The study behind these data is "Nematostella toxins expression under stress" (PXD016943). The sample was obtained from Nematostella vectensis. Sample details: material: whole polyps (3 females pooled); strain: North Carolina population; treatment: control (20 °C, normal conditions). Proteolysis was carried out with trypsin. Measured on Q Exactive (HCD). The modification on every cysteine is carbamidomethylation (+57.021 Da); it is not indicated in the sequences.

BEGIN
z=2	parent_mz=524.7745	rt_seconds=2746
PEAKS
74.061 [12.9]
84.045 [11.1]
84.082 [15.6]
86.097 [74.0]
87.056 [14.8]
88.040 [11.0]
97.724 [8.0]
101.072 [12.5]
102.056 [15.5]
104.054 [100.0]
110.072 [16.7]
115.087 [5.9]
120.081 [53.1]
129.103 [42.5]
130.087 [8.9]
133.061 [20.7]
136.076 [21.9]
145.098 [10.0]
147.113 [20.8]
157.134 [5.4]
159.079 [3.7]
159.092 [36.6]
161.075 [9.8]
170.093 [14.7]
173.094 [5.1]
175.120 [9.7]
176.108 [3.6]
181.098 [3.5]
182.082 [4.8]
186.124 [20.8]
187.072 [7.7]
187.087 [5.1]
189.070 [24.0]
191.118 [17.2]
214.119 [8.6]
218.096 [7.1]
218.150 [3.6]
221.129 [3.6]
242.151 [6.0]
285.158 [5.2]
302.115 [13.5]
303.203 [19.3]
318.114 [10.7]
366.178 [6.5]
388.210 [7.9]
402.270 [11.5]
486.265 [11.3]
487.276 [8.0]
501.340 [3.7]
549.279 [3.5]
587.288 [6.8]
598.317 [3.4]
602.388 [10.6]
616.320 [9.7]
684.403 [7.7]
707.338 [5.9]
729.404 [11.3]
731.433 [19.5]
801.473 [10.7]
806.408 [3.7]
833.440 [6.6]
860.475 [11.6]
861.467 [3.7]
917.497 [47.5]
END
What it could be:
- MGEETVVGVK | near certain
Modified residues: none; Chemical formula: C44H77N11O16S; Precursor mass error: +7.1 ppm; Explained intensity: 42%; Bonds covered: 8 of 9; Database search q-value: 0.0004; Protein match: Eukaryotic translation initiation factor 5A (NEMVEDRAFT_v1g176002, A7T0N1); Location: 145-154; Precursor neutral mass: 1047.534 Da; Residues the ladder does not order: G8-V9
Ions assigned:
T immonium 74.061
E-H2O immonium 84.045
K-NH3 immonium 84.082
E immonium 102.056
M immonium 104.054
y1-H2O 129.103
y1-NH3 130.087
y1 147.113
a2 161.075
b2 189.070
y3 303.203
b3 318.114
y4 402.270
y5 501.340
y6 602.388
y7 731.433
y8 860.475
y9 917.497